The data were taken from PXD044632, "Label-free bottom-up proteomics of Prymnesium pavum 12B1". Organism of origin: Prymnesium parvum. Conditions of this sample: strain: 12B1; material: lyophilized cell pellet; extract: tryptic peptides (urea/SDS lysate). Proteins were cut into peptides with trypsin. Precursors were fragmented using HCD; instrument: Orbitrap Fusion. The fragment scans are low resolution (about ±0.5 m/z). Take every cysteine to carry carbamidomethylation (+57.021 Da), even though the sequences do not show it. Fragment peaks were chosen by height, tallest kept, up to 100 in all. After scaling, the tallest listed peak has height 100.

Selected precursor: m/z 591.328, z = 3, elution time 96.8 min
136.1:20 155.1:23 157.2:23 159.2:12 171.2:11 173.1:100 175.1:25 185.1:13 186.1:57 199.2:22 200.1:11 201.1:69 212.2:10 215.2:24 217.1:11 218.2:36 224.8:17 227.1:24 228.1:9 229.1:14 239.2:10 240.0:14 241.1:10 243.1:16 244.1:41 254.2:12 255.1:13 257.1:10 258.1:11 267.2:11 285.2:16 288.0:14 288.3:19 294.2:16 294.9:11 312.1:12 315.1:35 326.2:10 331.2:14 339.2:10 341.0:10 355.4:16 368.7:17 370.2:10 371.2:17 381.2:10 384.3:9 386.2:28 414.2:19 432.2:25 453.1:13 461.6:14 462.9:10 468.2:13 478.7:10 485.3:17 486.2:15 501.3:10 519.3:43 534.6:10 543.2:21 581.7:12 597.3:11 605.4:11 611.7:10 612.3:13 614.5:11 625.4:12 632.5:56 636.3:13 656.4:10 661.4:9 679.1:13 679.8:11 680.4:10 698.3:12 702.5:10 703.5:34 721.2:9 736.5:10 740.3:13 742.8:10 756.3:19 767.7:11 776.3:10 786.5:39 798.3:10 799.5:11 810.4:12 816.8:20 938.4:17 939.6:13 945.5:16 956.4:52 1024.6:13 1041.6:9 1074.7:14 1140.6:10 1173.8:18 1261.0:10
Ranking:
1. AENVGKVEELALSTLAK [confident, 99%]
Mods: none
Monoisotopic mass: 1770.9727 Da
Cleavages seen: 11 of 16
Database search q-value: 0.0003
Source protein: Peptidase M16C associated domain-containing protein (AB1Y20_010073, A0AB34K3E1)
Protein positions: 410-426
Protein's organism: Prymnesium parvum
Order not shown by the fragments: A1-E2, V4-K6, A16-K17
Explained peaks:
173.1  a2
201.1  b2
218.2  y2
315.1  b3
331.2  y3
414.2  b4 or b8++
432.2  y4
478.7  b9++
519.3  y5
632.5  y6
680.4  b7-H2O or y13++
698.3  b7
703.5  y7
786.5  y15++
956.4  b9
1074.7  y10
1140.6  b11
1173.8  y11